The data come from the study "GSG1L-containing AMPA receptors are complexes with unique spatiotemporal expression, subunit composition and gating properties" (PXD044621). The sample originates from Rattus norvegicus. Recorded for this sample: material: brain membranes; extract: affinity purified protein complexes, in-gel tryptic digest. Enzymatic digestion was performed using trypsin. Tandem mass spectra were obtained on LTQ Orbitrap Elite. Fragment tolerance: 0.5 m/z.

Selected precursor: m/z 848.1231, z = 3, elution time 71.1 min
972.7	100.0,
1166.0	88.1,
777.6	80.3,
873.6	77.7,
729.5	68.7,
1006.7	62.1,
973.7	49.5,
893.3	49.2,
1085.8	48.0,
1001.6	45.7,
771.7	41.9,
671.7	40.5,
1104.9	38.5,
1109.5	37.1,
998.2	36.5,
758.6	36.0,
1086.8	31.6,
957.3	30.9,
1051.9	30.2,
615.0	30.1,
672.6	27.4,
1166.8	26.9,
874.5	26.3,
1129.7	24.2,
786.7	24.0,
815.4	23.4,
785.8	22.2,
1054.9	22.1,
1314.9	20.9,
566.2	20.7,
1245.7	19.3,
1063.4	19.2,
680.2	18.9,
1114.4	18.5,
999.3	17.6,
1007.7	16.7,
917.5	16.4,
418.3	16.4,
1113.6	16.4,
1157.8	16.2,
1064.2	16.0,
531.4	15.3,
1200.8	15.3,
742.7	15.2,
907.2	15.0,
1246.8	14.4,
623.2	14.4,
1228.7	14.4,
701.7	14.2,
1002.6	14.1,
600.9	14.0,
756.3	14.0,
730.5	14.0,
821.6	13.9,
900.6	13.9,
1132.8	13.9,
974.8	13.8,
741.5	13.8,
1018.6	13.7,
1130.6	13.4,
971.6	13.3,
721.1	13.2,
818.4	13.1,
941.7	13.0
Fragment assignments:
mz,ion
418.3,y4
531.4,y5
758.6,y7
873.6,y8
972.7,y9
1085.8,y10
1200.8,y11
600.9,y11++
1314.9,y12
771.7,y14++
907.2,y16++
971.6,y17++
1051.9,y18++
701.7,y18+++
1109.5,y19++
1166.0,y20++
1001.6,b8
1129.7,b9
1228.7,b10
615.0,b10++
729.5,b12++
893.3,b15++
957.3,b16++
1006.7,b17++
1063.4,b18++
1113.6,b19++
741.5,y7-NH3
1104.9,b19-H2O++
671.7,b17+++ or b11++
874.5,y8 iso1
973.7,y9 iso1
1002.6,b8 iso1
1086.8,y10 iso1
1130.6,b9 iso1
Call: VILDC[Carbamidomethyl]ERDKVNDIVDQVITIGK
Match confidence: confident
Also possible: n/a
Modifications: carbamidomethylation on C5
Chemical formula: C109H188N30O37S
Theoretical neutral mass: 2541.3472 Da
Precursor error: +0.1 ppm
Cleavages seen: 17 of 21
Order not fixed by the main ion series: V1-I2, R7-D8, I20-K22